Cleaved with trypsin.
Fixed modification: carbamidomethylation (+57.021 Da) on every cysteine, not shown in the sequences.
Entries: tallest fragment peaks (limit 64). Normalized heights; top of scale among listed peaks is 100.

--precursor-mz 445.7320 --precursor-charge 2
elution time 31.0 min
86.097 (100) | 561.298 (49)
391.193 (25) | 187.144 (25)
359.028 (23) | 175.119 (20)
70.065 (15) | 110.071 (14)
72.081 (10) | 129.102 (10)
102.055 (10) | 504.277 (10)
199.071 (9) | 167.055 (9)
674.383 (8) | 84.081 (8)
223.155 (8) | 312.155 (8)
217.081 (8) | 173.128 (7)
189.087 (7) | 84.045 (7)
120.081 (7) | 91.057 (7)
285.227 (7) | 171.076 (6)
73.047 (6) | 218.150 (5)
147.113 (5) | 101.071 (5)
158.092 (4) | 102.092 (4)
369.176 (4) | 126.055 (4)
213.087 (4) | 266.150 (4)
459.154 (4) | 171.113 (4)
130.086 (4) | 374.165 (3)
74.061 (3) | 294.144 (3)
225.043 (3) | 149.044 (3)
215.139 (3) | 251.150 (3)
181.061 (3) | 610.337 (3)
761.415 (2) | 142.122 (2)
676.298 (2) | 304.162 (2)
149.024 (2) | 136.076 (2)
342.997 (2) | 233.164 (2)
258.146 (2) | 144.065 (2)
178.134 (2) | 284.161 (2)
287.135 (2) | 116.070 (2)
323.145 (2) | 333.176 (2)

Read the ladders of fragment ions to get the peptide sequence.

The precursor appears at m/z 445.7320 with charge 2+; its neutral mass is 889.449 Da.

We read the y series from the C-terminus, starting from water plus a proton (19.018):
y1 175.119: +156.101 = R
y2 304.162: +129.043 = E
y3 391.193: +87.031 = S
y4 504.277: +113.084 = L/I
y5 561.298: +57.021 = G
y6 674.383: +113.085 = L/I
y7 761.415: +87.032 = S
End of the y ladder to MH+: 129.04 = E

Sequence matched: ESLGLSER (theoretical mass 889.451 Da). The mass differences alone cannot distinguish L from I.

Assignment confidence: confident
Assigned peaks:
ion	m/z
imm. L/I	86.097
y5	561.298
y3	391.193
y1	175.119
a1	102.055
y4	504.277
b2-H2O	199.071
y6	674.383
b3-H2O	312.155
b2	217.081
a2	189.087
imm. E-H2O	84.045
y1-NH3	158.092
b4-H2O	369.176
int. LG	171.113
y3-NH3	374.165
y7	761.415
y2	304.162
int. SLG	258.146
y2-NH3	287.135